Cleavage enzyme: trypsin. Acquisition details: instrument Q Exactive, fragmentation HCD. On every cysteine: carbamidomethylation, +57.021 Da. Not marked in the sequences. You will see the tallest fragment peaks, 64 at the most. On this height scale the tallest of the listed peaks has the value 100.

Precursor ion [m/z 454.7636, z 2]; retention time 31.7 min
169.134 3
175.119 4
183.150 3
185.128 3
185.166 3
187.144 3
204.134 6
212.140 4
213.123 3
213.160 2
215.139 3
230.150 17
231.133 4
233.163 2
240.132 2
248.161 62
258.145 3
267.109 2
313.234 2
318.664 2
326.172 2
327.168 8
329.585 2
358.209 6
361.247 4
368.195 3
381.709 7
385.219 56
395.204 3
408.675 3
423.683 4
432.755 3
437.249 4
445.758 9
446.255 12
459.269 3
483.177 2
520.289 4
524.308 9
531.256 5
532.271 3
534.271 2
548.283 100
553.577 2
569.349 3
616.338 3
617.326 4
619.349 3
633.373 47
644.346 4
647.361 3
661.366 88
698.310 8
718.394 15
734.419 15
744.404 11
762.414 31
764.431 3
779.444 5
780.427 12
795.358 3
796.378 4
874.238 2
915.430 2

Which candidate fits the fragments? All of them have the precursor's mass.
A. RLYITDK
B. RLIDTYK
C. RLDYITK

Best fit: C

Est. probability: 0.98
Peak identities: 548.28 b4, 661.37 b5, 248.16 y2, 385.22 b3, 633.37 a5, 762.41 b6, 230.15 y2-H2O, 734.42 a6, 744.40 b6-H2O, 445.76 p-H2O^2+, 524.31 y4, 381.71 b6^2+, 531.26 b4-NH3, 520.29 a4, 231.13 y2-NH3, 644.35 b5-NH3, 361.25 y3, 368.20 b3-NH3, 215.14 internal IT, 187.14 internal IT-CO